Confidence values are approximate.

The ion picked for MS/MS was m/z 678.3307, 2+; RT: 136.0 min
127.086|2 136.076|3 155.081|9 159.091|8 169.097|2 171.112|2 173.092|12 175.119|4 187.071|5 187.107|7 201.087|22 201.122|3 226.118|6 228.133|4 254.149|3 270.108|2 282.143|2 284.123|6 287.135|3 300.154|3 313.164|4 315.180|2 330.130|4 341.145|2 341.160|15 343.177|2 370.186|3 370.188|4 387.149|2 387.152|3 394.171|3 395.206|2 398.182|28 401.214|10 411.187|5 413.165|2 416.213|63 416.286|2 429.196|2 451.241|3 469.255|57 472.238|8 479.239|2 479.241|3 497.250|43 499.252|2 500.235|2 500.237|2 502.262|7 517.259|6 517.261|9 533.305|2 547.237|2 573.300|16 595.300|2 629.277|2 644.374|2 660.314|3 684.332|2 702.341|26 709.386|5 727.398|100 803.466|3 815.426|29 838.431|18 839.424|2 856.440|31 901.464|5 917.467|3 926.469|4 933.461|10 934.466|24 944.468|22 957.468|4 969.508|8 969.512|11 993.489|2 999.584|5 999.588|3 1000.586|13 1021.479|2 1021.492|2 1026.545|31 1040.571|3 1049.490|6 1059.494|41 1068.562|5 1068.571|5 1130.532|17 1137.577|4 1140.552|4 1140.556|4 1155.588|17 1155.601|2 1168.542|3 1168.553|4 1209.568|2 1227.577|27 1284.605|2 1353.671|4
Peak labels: [(416.213, "y_4"), (517.261, "y_5 +T"), (727.398, "y_7 +PL"), (856.440, "y_8 +E"), (1026.545, "y_10 +GL"), (1155.588, "y_11 +E"), (201.087, "b_2 +AE"), (330.130, "b_3 +E"), (387.152, "b_4 +G"), (500.235, "b_5 +L"), (629.277, "b_6 +E"), (1209.568, "b_12"), (499.252, "y_5-18"), (709.386, "y_7-18"), (838.431, "y_8-18"), (1137.577, "y_11-18"), (173.092, "a_2"), (472.238, "a_5"), (270.108, "int. PGD"), (282.143, "int. EGL-18"), (300.154, "int. EGL"), (429.196, "int. EEGL")]
Putative peptide: AEEGLEPLTPGDK
Estimated confidence: 90%
PTMs: none
Chemical formula: C58H94N14O23
Precursor mass error: -10.9 ppm
Explained intensity: 36%
Bonds covered: 8 of 12
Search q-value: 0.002
Protein: Large ribosomal subunit protein uL24 (rplX, A0A0V8RY30)
Protein positions: 32-44
Residues the ladder does not order: A1-E2, P7-L8, P10-D12
Likely interfering peptide: AGPADELEATPER, 2+, precursor 678.33. Ions: y_1 175.119, b_3 226.118, y_3 401.214, y_4 502.262, y_5 573.300, y_6 702.341, y_7 815.426, y_8 944.468, y_9 1059.494, y_10 1130.532, y_11 1227.577, y_12 1284.605

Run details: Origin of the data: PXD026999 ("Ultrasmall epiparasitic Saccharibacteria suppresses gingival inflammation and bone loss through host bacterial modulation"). The biological material was derived from Schaalia odontolytica. Experimental condition: material: cell wall; medium: brain heart infusion (BHI) broth; time: 24 h growth; extract: mutanolysin-released cell wall proteins. The sample was digested using trypsin. MS instrument: Orbitrap Fusion.